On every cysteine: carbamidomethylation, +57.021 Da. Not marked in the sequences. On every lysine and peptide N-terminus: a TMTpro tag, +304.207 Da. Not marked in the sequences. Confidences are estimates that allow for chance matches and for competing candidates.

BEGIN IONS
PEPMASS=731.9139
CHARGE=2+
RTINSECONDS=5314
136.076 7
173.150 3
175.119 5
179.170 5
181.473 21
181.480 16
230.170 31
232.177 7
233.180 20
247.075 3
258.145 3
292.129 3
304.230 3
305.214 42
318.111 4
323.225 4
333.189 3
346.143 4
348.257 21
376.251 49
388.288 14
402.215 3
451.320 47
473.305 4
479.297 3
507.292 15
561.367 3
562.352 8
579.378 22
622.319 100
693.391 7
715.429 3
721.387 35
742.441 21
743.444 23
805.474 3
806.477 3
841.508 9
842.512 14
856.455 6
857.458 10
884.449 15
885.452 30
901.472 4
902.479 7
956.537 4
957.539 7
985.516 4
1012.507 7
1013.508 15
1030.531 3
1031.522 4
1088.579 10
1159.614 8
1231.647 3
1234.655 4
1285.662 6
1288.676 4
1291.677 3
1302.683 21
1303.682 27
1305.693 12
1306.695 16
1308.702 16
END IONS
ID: AMDVYQK
P(correct): 0.99
Mods: only the fixed ones
Elemental formula: C53[13C]14H109N11[15N]4O18S
Theoretical neutral mass: 1461.8147 Da
Share of listed intensity explained: 52%
Backbone bonds with an ion: 6 of 6
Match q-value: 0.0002
Assignments: 136.08 immonium Y, 247.08 int(MD), 292.13 int(YQ), 305.21 tag ion, 346.14 int(MDV), 348.26 a1, 376.25 b1, 451.32 y1, 479.30 a2, 507.29 b2, 561.37 y2-H2O, 562.35 y2-NH3, 579.38 y2, 622.32 b3, 693.39 a4, 721.39 b4, 742.44 y3, 841.51 y4, 856.46 a5, 884.45 b5, 956.54 y5, 1012.51 b6

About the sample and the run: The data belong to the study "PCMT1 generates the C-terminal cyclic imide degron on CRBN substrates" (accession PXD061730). Species listed for the study: Homo sapiens and Mus musculus. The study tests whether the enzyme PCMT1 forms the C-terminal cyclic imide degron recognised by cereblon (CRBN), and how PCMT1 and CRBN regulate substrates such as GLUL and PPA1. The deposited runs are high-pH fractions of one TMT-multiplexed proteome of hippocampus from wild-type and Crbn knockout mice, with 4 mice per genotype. The sample: run type: fraction series; material: hippocampus; tmt channels: wild type and Crbn knockout mice (4 each); fraction: 10. The sample was digested using trypsin. Fragmentation was carried out by HCD, with Orbitrap Eclipse as the instrument.